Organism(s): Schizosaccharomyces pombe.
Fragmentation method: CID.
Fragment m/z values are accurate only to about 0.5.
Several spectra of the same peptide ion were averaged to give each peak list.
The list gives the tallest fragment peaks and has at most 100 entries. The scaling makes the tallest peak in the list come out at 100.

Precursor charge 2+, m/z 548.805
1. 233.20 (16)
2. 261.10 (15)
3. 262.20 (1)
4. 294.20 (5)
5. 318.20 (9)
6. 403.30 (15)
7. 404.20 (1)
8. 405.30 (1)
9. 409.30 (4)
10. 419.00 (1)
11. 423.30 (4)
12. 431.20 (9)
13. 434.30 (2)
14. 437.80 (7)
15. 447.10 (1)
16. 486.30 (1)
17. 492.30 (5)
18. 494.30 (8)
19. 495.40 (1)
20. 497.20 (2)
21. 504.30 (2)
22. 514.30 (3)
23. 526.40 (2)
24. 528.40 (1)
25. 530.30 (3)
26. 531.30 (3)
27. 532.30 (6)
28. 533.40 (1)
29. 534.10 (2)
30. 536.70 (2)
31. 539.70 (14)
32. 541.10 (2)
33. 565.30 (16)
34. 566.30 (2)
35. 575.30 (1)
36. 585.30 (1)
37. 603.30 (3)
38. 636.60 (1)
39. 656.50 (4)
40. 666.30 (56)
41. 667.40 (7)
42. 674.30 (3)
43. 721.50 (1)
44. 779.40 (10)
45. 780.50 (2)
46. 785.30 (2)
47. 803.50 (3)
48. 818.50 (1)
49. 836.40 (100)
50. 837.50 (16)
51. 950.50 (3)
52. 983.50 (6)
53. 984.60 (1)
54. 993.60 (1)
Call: LFGITAAEFK
Chance of being right: 99%
Mods: none | Intensity explained: 88% | Bond coverage: 9 of 9 | Organism: Schizosaccharomyces pombe
What each peak is:
294.20 → y2
423.30 → y3
494.30 → y4
565.30 → y5
666.30 → y6
779.40 → y7
836.40 → y8
983.50 → y9
492.30 → y9²⁺
261.10 → b2
318.20 → b3
431.20 → b4
532.30 → b5
603.30 → b6
674.30 → b7
803.50 → b8
950.50 → b9
514.30 → b5-H2O
656.50 → b7-H2O
233.20 → a2
403.30 → a4
504.30 → a5
539.70 → parent-H2O²⁺
495.40 → y4+i
533.40 → b5+i
566.30 → y5+i
667.40 → y6+i
780.50 → y7+i
837.50 → y8+i
984.60 → y9+i